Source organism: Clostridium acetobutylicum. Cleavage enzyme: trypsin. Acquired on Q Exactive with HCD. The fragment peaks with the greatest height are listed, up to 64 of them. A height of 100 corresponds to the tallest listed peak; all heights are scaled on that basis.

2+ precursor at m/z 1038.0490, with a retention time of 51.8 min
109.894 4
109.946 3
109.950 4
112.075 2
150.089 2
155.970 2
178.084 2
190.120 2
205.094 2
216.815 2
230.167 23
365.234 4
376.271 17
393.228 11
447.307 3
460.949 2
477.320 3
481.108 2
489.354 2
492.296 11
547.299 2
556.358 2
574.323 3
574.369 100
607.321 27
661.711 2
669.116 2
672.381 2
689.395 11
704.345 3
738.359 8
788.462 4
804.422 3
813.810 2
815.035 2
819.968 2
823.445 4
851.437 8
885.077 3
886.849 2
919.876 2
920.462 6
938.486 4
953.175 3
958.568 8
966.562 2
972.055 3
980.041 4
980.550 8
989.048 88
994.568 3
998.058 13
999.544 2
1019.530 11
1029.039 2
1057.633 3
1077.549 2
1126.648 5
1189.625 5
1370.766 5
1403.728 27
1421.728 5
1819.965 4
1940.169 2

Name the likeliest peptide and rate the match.
[TMT6plex]-YVDMLS[Phospho]VGIVDPTK[TMT6plex]
Certainty: 99%

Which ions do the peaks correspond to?
376.271 is y1, 477.320 is y2, 574.369 is y3, 689.395 is y4, 788.462 is y5, 958.568 is y7, 1057.633 is y8, 393.228 is b1, 492.296 is b2, 607.321 is b3, 738.359 is b4, 851.437 is b5, 556.358 is y3-18, 1126.648 is y9-98, 1370.766 is y11-98, 920.462 is b6-98, 1019.530 is b7-98, 1189.625 is b9-98, 1403.728 is b11-98, 365.234 is a1, 823.445 is a5, 989.048 is prec-98^2, 1029.039 is prec-18^2, 230.167 is cleaved tag